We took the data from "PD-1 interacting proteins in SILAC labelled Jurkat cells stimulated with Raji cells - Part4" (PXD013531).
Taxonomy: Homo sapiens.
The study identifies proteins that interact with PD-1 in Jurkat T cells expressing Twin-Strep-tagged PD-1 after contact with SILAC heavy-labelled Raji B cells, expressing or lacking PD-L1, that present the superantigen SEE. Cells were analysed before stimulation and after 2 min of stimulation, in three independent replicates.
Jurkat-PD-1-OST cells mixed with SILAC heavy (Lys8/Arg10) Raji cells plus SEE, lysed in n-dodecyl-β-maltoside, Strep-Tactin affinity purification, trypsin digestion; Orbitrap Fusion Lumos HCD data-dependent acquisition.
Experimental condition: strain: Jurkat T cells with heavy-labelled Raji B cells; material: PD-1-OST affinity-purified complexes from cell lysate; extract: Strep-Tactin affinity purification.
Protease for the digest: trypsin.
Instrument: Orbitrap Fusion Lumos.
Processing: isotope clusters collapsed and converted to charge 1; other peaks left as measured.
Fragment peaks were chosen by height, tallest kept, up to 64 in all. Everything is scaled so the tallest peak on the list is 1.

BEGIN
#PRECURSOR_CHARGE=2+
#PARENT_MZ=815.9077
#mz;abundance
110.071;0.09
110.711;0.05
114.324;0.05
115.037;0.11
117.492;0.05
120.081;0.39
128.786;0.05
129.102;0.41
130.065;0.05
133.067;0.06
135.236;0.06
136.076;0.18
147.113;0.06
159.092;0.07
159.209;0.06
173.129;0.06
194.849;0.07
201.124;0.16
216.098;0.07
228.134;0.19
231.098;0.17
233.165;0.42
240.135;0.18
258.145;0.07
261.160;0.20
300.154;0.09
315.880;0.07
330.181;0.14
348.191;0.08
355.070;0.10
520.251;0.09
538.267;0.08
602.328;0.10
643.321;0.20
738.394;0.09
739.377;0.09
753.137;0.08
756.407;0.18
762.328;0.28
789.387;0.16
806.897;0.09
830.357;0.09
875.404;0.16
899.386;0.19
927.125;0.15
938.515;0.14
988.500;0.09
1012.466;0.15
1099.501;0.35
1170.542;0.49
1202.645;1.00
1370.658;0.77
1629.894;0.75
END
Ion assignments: 120.081 = immonium F, 136.076 = immonium Y, 233.165 = a2, 261.160 = b2, 330.181 = b3-H2O, 348.191 = b3, 520.251 = y4, 806.897 = prec-H2O^2, 899.386 = y7, 1012.466 = y8, 1099.501 = y9, 1170.542 = y10, 1370.658 = y12
Shortlist:
* FISLASLEYSDYSK(+8.01), probability 0.99
Formula: C69[13C]6H111N13[15N]2O25
Error: -0.6 ppm
Explained intensity: 37%
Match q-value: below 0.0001
Protein: Translation initiation factor eIF2B subunit alpha (EIF2B1, Q14232)
Residues: 75-88
Order taken from the database: F1-I2, E8-S10, D11-K14